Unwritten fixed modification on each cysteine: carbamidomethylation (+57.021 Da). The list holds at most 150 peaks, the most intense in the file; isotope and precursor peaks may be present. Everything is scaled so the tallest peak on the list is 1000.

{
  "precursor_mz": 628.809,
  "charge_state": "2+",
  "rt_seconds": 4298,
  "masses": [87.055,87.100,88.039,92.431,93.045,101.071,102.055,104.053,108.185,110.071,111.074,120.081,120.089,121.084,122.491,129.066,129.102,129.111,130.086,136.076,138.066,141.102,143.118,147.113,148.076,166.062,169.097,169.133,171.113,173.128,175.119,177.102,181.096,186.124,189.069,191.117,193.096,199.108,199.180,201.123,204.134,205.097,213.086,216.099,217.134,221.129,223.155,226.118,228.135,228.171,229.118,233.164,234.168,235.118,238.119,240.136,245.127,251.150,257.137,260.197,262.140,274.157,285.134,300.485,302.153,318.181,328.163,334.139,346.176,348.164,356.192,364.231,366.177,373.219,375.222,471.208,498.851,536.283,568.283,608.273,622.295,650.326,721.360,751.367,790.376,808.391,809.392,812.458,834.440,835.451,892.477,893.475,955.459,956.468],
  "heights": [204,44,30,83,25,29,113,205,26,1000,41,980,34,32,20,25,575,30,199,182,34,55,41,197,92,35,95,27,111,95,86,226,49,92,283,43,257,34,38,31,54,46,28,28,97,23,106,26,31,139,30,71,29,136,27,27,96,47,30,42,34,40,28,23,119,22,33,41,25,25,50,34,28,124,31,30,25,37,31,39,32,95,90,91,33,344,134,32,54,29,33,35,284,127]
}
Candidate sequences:
1. MGIFGTNYPTR - 0.99
Elemental formula: C56H85N15O16S | Monoisotopic mass: 1255.6019 Da | Cleavages seen: 8 of 10
Fragment assignments: 87.055: immonium N; 104.053: immonium M; 120.081: immonium F; 121.084: immonium F isotope; 136.076: immonium Y; 175.119: y1; 189.069: b2; 274.157: a3; 302.153: b3; 318.181: internal-GIF; 356.192: y3-NH3; 373.219: y3; 536.283: y4; 650.326: y5; 751.367: y6; 790.376: y7-H2O; 808.391: y7; 809.392: y7 isotope; 955.459: y8; 956.468: y8 isotope

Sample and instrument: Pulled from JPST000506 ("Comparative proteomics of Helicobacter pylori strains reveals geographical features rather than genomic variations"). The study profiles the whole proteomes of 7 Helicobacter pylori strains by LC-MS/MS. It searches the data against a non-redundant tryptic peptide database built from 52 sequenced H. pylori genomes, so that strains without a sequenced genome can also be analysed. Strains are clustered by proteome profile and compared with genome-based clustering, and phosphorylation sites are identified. The sample: organism: Helicobacter pylori. Protease used: trypsin.